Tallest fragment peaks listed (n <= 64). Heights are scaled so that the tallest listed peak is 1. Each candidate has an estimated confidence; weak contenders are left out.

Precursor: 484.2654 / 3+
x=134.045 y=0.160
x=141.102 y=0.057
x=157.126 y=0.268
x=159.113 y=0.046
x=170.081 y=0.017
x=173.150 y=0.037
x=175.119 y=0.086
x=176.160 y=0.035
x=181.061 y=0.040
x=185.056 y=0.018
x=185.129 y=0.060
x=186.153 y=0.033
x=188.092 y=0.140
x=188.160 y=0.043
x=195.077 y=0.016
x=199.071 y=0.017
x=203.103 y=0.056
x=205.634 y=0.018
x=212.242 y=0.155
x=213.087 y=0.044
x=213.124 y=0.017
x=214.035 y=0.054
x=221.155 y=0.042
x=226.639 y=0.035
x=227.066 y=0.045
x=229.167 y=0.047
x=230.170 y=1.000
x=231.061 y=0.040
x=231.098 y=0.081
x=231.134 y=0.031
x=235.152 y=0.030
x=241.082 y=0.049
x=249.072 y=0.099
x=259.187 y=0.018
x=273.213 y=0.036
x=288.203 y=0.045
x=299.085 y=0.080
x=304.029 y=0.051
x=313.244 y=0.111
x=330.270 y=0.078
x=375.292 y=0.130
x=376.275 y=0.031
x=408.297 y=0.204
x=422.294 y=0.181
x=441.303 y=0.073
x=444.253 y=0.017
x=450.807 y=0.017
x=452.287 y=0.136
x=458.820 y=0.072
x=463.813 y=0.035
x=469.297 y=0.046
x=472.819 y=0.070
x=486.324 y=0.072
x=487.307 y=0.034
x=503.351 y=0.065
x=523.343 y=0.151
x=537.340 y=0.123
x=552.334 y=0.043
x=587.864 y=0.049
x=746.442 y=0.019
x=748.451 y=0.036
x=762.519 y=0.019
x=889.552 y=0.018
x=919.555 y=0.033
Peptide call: K[+229.1629]QK[+229.1629]TEEDD
Confidence in the match: weak
Could also be: [+229.1629]-KQK[+229.1629]TEEDD, weak
Too few site-determining ions to place the modification firmly.
Precursor neutral mass: 1449.774 Da
Annotation, taking the likeliest candidate: 134.045 = y1, 249.072 = y2, 486.324 = b2, 422.294 = b3++, 472.819 = b4++, 537.340 = b5++, 231.061 = y2-H2O, 469.297 = b2-NH3, 235.152 = b2-NH3++, 463.813 = b4-H2O++, 330.270 = a1, 230.170 = intact tag

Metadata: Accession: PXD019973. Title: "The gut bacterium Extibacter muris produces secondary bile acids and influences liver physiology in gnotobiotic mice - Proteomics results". Taxonomy: Mus musculus. Sample conditions: material: liver. The protein sample was treated with trypsin for digestion. Measurements were performed with Q Exactive HF as the instrument.